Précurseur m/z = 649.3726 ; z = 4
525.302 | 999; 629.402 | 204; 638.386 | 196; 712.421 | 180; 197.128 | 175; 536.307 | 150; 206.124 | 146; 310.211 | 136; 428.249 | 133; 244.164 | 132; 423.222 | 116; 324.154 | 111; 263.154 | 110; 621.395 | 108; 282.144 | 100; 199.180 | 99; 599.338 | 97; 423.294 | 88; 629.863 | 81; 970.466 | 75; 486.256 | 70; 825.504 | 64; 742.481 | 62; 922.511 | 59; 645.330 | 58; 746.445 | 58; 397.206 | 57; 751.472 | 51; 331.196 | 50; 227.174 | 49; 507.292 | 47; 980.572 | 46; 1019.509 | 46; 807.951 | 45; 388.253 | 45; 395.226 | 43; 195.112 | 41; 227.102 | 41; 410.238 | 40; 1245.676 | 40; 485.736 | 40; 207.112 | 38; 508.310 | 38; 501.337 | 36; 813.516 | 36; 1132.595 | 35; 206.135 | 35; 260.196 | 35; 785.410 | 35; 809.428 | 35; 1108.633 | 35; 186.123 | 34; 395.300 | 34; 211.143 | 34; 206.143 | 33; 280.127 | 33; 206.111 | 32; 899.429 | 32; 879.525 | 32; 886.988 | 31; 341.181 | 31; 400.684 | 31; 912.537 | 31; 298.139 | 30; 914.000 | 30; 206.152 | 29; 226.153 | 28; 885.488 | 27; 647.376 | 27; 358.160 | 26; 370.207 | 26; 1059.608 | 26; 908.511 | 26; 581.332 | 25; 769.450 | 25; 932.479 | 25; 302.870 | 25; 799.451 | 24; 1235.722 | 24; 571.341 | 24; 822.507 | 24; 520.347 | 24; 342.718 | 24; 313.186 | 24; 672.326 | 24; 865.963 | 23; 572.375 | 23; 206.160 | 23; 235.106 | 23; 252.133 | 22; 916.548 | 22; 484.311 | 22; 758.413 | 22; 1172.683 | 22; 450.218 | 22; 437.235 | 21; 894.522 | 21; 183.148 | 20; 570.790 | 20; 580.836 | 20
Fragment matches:
| m/z | ion |
|---|---|
| 244.16 | y2 |
| 331.20 | y3 |
| 428.25 | y4 |
| 525.30 | y5 |
| 263.15 | y5^2 |
| 638.39 | y6 |
| 751.47 | y7 |
| 822.51 | y8 |
| 879.53 | y9 |
| 980.57 | y10 |
| 1108.63 | y11 |
| 647.38 | y12^2 |
| 885.49 | y16^2 |
| 227.17 | b2 |
| 484.31 | b4 |
| 599.34 | b5 |
| 712.42 | b6 |
| 825.50 | b7 |
| 912.54 | b8 |
| 1059.61 | b9 |
| 1172.68 | b10 |
| 807.95 | b13^2 |
| 886.99 | b15^2 |
| 922.51 | b16^2 |
| 226.15 | y2-H2O |
| 313.19 | y3-H2O |
| 410.24 | y4-H2O |
| 507.29 | y5-H2O |
| 581.33 | b5-H2O |
| 894.52 | b8-H2O |
| 914.00 | b16-NH3^2 |
| 199.18 | a2 |
| 571.34 | a5 |
| 183.15 | internal LP-CO |
| 195.11 | internal PP |
| 207.11 | internal SF-CO |
| 211.14 | internal LP |
| 235.11 | internal SF |
| 282.14 | internal PPS |
| 358.16 | internal EDI |
| 395.23 | internal LPPS |
| 486.26 | internal LKED |
Best candidate: ILKEDILSFLEK[+57.0215]QTGAILPPSPK
How sure: 90%
Next best: none
Elemental formula: C120H200N28O35
Calculated monoisotopic mass: 2593.4731 Da
Precursor mass error: -4.5 ppm
Cleavages seen: 19 of 22
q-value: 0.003
Protein: Lipoamide acyltransferase component of branched-chain alpha-keto acid dehydrogenase complex, mitochondrial (Dbt, P53395)
Protein's organism: Mus musculus
Observed mass: 2593.461 Da
Residues the ladder does not order: K3-E4, P22-K23

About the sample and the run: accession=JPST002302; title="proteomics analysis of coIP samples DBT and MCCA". The sample comes from Mus musculus. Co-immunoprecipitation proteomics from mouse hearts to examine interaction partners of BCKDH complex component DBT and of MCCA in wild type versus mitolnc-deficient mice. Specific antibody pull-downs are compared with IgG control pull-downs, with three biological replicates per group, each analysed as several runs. Sample conditions: genotype: wild type; treatment: anti-DBT antibody pull-down. Protease for the digest: trypsin. Which instrument and fragmentation? Q Exactive and HCD.